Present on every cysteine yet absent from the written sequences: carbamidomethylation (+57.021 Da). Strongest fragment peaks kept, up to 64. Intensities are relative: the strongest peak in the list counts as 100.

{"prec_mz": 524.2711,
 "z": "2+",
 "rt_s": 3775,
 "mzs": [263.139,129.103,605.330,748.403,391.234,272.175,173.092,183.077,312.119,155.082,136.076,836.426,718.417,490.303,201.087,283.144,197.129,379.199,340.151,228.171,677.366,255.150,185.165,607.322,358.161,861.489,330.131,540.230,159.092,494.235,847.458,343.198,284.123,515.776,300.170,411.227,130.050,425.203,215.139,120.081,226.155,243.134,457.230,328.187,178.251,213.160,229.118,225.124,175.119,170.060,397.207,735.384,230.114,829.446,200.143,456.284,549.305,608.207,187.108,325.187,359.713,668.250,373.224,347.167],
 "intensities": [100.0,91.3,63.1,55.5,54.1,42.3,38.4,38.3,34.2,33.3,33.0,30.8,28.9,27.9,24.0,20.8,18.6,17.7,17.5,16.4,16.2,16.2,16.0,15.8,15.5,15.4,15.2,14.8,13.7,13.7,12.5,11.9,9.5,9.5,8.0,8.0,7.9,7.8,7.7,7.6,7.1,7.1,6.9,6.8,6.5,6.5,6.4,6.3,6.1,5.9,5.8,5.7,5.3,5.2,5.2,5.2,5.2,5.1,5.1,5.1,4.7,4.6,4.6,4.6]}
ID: EAELDVKPF (near certain)
Modifications: none; Chemical formula: C48H74N10O16; Calculated mass: 1046.5284 Da; Precursor error: -0.7 ppm; Explained intensity: 51%; Backbone bonds with an ion: 6 of 8; Observed mass: 1046.528 Da; Specificity: one end was not made by the enzyme
Annotated peaks: F immonium 120.081, a2 173.092, b2-H2O 183.077, b2 201.087, int(EL-CO) 215.139, int(EL-H2O) 225.124, int(KP) 226.155, int(VK) 228.171, int(LD) 229.118, int(EL) 243.134, y2 263.139, b3-H2O 312.119, int(LDV) 328.187, b3 330.131, int(ELD-H2O) 340.151, int(DVK) 343.198, int(ELD) 358.161, y6²⁺ 359.713, y3-H2O 373.224, y3 391.234, b4-H2O 425.203, int(LDVK) 456.284, int(ELDV) 457.230, y4 490.303, b5-H2O 540.230, y5 605.330, y6 718.417, y7-H2O 829.446, y7 847.458

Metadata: Derived from Moorella thermoacetica ATCC 39073. Digestion was done with trypsin. Run on Orbitrap Fusion Lumos, fragmented with HCD.